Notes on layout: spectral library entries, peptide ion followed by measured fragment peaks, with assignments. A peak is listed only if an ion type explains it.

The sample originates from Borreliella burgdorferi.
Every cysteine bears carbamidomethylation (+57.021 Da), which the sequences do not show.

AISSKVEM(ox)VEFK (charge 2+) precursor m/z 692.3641
120.081 <23> <imm(F)>
129.102 <100> <y1-H2O>
130.086 <16> <y1-NH3>
147.113 <32> <y1>
157.133 <67> <a2>
185.128 <31> <b2>
201.123 <10> <internal IS>
216.134 <16> <internal SK>
294.181 <40> <y2>
303.166 <12> <internal SSK>
341.182 <12> <b4-H2O>
359.192 <19> <b4>
405.214 <9> <y3-H2O>
423.224 <11> <y3>
513.271 <8> <y8(2+)>
556.786 <9> <y9(2+)>
568.302 <18> <y10-CH4SO(2+)>
568.347 <8> <b6-H2O>
586.357 <12> <b6>
600.303 <26> <y10(2+)>
656.845 <9> <y11(2+)>
660.363 <25> <parent-CH4SO(2+)>
669.328 <8> <y5>
734.372 <17> <y6-CH4SO>
798.369 <25> <y6>
833.440 <35> <y7-CH4SO>
862.432 <10> <b8>
897.438 <31> <y7>
961.525 <16> <y8-CH4SO>
1025.533 <12> <y8>
1048.565 <14> <y9-CH4SO>
1090.544 <11> <b10>
1112.563 <12> <y9>
1135.598 <35> <y10-CH4SO>
1199.596 <37> <y10>
ID confidence: 99%

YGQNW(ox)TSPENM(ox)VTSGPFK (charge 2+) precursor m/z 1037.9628
129.102 <5> <y1-H2O>
136.076 <24> <imm(Y)>
147.113 <6> <y1>
186.087 <11> <internal GQ>
221.092 <10> <b2>
243.109 <8> <internal QN>
300.131 <9> <internal GQN>
317.125 <18> <internal NW(ox)>
341.146 <6> <internal PEN>
349.151 <27> <b3>
391.235 <17> <y3>
400.162 <5> <internal NW(ox)T-H2O>
418.172 <11> <internal NW(ox)T>
446.168 <8> <b4-NH3>
448.256 <32> <y4>
463.195 <14> <b4>
488.183 <6> <internal PENM(ox)>
535.288 <36> <y5>
587.251 <6> <internal PENM(ox)V>
611.794 <4> <y11(2+)>
636.336 <53> <y6>
648.243 <7> <b5-NH3>
665.270 <6> <b5>
735.404 <18> <y7>
797.865 <8> <y14-H2O(2+)>
818.442 <9> <y8-CH4SO>
882.442 <5> <y8>
932.484 <18> <y9-CH4SO>
996.482 <13> <y9>
1125.527 <5> <y10>
1158.580 <100> <y11-CH4SO>
1205.563 <4> <y11-NH3>
1222.577 <72> <y11>
1245.612 <58> <y12-CH4SO>
1309.610 <44> <y12>
1346.659 <37> <y13-CH4SO>
1410.657 <29> <y13>
1548.730 <6> <y14-CH4SO>
1594.720 <8> <y14-H2O>
1595.723 <9> <y14-H2O 13C>
1662.777 <6> <y15-CH4SO>
ID confidence: 99%

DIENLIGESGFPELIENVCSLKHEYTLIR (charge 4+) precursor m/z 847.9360
120.081 <36> <imm(F)>
175.119 <10> <y1>
187.071 <9> <internal GE>
199.107 <7> <internal PE-CO>
201.123 <77> <a2>
226.082 <7> <internal EN-H2O>
227.102 <25> <internal PE>
229.118 <31> <b2>
243.133 <8> <internal IE>
244.093 <18> <internal EN>
340.187 <29> <internal PEL>
357.177 <12> <internal IEN>
358.161 <16> <b3>
472.204 <27> <b4>
502.333 <7> <y4>
557.294 <7> <a5>
568.263 <8> <b5-NH3>
582.315 <7> <internal PELIE>
585.288 <32> <b5>
665.399 <9> <y5>
710.376 <10> <y11(2+)>
738.727 <16> <y18(3+)>
794.441 <13> <y6>
795.431 <7> <y6 13C>
816.932 <12> <y13(2+)>
881.452 <28> <y14(2+)>
931.499 <43> <y7>
937.995 <28> <y15(2+)>
938.495 <35> <y15(2+) 13C>
994.535 <24> <y16(2+)>
1059.058 <11> <y17(2+)>
1099.073 <12> <y18-NH3(2+)>
1107.583 <100> <y18(2+)>
1172.678 <8> <y9>
1259.713 <11> <y10>
1346.173 <8> <y23(2+)>
1402.716 <9> <y24(2+)>
1419.741 <25> <y11>
1518.806 <10> <y12>
1519.812 <11> <y12 13C>
1632.851 <15> <y13>
1761.894 <14> <y14>
ID confidence: 99%